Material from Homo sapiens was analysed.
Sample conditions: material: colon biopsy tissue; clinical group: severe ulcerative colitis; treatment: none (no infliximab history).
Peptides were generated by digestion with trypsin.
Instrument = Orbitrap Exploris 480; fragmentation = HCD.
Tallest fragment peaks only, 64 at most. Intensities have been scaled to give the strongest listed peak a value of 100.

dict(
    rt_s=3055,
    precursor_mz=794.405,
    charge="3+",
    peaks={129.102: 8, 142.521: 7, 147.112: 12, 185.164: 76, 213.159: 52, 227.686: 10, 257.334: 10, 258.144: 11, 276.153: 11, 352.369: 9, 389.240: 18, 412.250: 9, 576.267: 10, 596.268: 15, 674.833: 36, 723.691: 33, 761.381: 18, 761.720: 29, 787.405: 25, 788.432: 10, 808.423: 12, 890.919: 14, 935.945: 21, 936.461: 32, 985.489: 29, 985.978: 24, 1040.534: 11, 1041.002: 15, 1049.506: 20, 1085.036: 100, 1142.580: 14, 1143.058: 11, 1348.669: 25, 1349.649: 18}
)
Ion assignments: 147.112 (y1), 276.153 (y2), 389.240 (y3), 1348.669 (y12), 674.833 (y12++), 787.405 (y14++), 935.945 (y16++), 985.489 (y17++), 1049.506 (y18++), 1085.036 (y19++), 723.691 (y19+++), 761.381 (y20+++), 213.159 (b2), 412.250 (b4), 808.423 (b7), 890.919 (b16++), 129.102 (y1-H2O), 258.144 (y2-H2O), 1041.002 (y18-NH3++), 185.164 (a2), 761.720 (y20+++ isotope)
Shortlist: {"VLAQVC(+57.02)HPKPGDEDFSIVLEK": "high"}
Modified residues: carbamidomethylation on C6
Molecular formula: C106H169N27O33S
Source protein: IgGFc-binding protein (FCGBP, Q9Y6R7)
Observed mass: 2380.193 Da
Termini: one end was not made by the enzyme
Order not fixed by the main ion series: C6-H7, P8-K9, P10-S16, I17-V18